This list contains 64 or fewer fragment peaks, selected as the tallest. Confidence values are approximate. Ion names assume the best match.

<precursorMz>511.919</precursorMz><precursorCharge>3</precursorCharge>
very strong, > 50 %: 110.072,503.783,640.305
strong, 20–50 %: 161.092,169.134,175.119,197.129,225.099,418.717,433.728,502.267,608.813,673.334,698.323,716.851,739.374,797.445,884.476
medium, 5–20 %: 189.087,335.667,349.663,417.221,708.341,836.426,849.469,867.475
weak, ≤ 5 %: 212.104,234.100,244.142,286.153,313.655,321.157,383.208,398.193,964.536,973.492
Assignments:
- y1, 175.119
- y5, 640.305
- y6, 739.374
- y7, 836.426
- y7(2+), 418.717
- y8, 973.492
- y10(2+), 608.813
- y11(2+), 673.334
- y12(2+), 716.851
- b2, 189.087
- b6, 698.323
- b6(2+), 349.663
- b7(2+), 398.193
- y2-17, 321.157
- y12-17(2+), 708.341
- a2, 161.092
- int(PV-28), 169.134
- int(PV), 197.129
- int(SR), 244.142
- imm(H), 110.072
Best match: TSESRHPVSSQYR
ID confidence: secure
Modifications: none; Elemental formula: C63H100N22O23; Theoretical neutral mass: 1532.7332 Da; Share of listed intensity explained: 70%; Cleavages seen: 8 of 12; Protein match: Doublesex- and mab-3-related transcription factor 1 (Dmrt1, Q9QZ59)

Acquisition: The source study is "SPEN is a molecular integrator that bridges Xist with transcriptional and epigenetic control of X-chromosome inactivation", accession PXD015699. The sample under study is from Mus musculus. The sample: material: nuclear extract; extract: GFP-trap immunoprecipitate. Cleaved with trypsin. Run on Q Exactive HF-X, fragmented with HCD.